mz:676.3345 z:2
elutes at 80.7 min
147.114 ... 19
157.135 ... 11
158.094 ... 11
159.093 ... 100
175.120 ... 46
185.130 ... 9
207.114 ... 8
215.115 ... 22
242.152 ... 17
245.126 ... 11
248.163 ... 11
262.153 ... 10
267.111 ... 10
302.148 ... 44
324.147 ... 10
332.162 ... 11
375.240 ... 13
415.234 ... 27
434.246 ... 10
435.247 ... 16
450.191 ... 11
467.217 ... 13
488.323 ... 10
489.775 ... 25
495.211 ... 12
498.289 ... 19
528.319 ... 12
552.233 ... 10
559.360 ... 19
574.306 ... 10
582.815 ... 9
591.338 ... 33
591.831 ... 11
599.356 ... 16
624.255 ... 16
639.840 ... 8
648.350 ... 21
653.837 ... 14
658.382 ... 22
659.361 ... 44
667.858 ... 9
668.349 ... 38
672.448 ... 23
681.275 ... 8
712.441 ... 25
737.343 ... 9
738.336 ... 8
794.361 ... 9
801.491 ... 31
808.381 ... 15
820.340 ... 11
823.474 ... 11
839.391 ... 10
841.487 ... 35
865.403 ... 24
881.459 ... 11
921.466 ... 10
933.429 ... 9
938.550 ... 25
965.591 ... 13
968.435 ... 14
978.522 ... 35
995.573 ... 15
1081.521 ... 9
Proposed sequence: ALSFLNNDGNMR
Certainty: 0.90
Modified residues: none; Mass error: +14.4 ppm; Bonds covered: 4 of 11; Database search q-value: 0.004; Protein: N-terminal kinase-like protein (101736470, A0A8R1WER7); Protein positions: 128-139; Protein's organism: Bombyx mori; Precursor neutral mass: 1350.654 Da; Order taken from the database: A1-L2, S3-F4, N6-M11
Peak labels: y1 (175.120); y7 (820.340); y8 (933.429); y8^2+ (467.217); b2 (185.130); y1-17 (158.094); a2 (157.135)

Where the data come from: Taxonomy: Bombyx mori. Experimental condition: material: whole animal; time: egg, freshly laid (white); stage: egg. The peptides come from proteins digested with trypsin. The instrument in this experiment was Orbitrap Exploris 480; ions were fragmented by HCD.